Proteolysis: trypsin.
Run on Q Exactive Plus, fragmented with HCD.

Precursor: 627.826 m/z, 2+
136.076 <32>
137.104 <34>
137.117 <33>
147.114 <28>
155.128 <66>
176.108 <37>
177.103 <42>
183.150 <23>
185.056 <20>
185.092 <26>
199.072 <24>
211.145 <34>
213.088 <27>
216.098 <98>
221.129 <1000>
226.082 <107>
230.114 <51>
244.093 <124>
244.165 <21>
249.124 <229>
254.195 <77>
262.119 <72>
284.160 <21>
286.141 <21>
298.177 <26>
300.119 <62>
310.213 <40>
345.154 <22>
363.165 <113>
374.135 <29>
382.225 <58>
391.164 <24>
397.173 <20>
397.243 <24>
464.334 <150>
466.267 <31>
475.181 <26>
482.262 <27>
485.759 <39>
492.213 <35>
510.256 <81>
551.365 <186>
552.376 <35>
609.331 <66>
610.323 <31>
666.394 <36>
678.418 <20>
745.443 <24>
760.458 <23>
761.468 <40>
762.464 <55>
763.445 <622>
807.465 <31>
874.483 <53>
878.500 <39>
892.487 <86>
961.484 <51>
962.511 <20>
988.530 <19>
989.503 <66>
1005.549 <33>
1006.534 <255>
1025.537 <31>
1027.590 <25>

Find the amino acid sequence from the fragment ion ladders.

Neutral precursor mass: 1253.637 Da, from m/z 627.826 at charge 2+.

The y series goes from the C-terminus, and its starting value is water plus a proton (19.018):
y1 155.128: +136.110 = K(+8.01)
y2 254.195: +99.067 = V
y4 464.334: +210.139 = a gap that may be L/I + P (this step gives no order)
y5 551.365: +87.031 = S
y6 666.394: +115.029 = D
y7 763.445: +97.051 = P
y8 892.487: +129.042 = E
y9 1006.534: +114.047 = N
Interval from the last y ion to the full peptide (MH+): 248.11 = a gap that may be F + T (this step gives no order)

From a start of one proton (1.007), the b ions read from the N-terminal end:
b2 249.124: +248.117 = a gap that may be F + T (this step gives no order)
b3 363.165: +114.041 = N
b4 492.213: +129.048 = E

Result: (248.117 Da)NEPDS(210.139 Da)VK(+8.01), incomplete where a mass is shown.

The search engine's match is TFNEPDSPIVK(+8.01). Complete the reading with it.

248.117 Da is TF, whose residues add up to 248.116.
210.139 Da is PI, whose residues add up to 210.137.
Peptide mass: 1253.638 Da (calculated).

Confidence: high, 99%
Peaks accounted for: y1-H2O 137.117, y1 155.128, int. PI-CO 183.150, int. SP 185.092, int. PI 211.145, int. PD 213.088, int. NE-CO 216.098, a2 221.129, int. NE-H2O 226.082, int. NE 244.093, b2 249.124, y2 254.195, int. FN 262.119, int. SPI 298.177, int. PDS 300.119, int. PIV 310.213, b3-H2O 345.154, b3 363.165, y7^2 382.225, int. FNE 391.164, int. PDSP 397.173, int. SPIV 397.243, y4 464.334, b4-NH3 475.181, b4 492.213, int. PDSPI 510.256, y5 551.365, y6 666.394, y7-H2O 745.443, y7 763.445, y8-H2O 874.483, y8 892.487, y9-H2O 988.530, y9-NH3 989.503, y9 1006.534